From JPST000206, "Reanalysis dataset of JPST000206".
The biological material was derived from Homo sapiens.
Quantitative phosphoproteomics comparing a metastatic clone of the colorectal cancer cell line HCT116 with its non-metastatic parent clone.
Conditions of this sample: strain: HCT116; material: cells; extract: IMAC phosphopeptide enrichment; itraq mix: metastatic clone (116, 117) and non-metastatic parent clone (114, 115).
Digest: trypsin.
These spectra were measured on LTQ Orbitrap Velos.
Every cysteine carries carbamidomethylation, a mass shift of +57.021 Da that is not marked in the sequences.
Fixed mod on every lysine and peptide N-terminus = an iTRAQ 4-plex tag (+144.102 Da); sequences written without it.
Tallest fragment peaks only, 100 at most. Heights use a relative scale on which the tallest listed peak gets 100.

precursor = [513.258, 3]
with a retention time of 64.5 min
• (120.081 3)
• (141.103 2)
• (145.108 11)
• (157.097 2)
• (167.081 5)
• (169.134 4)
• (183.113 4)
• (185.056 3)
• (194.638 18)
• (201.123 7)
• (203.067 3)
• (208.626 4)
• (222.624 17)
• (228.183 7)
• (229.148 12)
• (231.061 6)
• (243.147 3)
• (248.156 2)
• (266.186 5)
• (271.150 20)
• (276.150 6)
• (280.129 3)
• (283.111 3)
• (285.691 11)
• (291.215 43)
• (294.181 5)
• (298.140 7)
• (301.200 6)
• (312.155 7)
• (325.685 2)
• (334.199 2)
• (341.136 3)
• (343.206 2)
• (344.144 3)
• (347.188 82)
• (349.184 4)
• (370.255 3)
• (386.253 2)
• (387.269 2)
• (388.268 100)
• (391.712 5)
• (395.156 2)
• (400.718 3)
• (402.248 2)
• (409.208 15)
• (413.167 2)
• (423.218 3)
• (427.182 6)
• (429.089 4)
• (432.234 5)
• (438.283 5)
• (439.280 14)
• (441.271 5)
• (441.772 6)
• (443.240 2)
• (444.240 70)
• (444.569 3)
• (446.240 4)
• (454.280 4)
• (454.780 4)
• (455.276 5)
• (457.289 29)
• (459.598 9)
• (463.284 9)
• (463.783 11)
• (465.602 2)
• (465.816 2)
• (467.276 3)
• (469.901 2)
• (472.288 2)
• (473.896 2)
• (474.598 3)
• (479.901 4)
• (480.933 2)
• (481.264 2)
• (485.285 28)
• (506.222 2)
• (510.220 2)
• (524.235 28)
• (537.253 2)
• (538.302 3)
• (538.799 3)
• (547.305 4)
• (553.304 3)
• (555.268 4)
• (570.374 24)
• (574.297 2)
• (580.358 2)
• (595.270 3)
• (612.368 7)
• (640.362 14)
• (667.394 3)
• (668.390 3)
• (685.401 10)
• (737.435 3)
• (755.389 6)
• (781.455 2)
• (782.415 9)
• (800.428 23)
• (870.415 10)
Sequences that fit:
1. MAPPVDDLS(ph)PK - 99%
Modifications: phosphorylation on S9
Explained intensity: 63%
Bonds covered: 9 of 10
Organism: Homo sapiens
Neutral mass: 1536.752 Da
Order not fixed by the main ion series: P4-V5
Ion assignments: y2 (388.27); b2 (347.19); b3 (444.24); y1 (291.22); y3-H3PO4 (457.29); internal-PPVDD (524.24); y4-H3PO4 (570.37); y6-H3PO4 (800.43); y2^2 (194.64); internal-PPVD (409.21); b5 (640.36); y3-H3PO4^2 (229.15); y4-H3PO4^2 (285.69); y5-H3PO4 (685.40); b7 (870.42); a5 (612.37); internal-PVD (312.16); internal-DD (231.06); b6 (755.39); b1 (276.15); internal-PVDD (427.18); internal-PPV (294.18); y3 (555.27); y9-H3PO4^2 (547.31); y2-H2O (370.26); y6-H3PO4^2 (400.72); internal-DD-CO (203.07); internal-DDL (344.14); y3-H2O (537.25); y5-H3PO4^2 (343.21); a1 (248.16)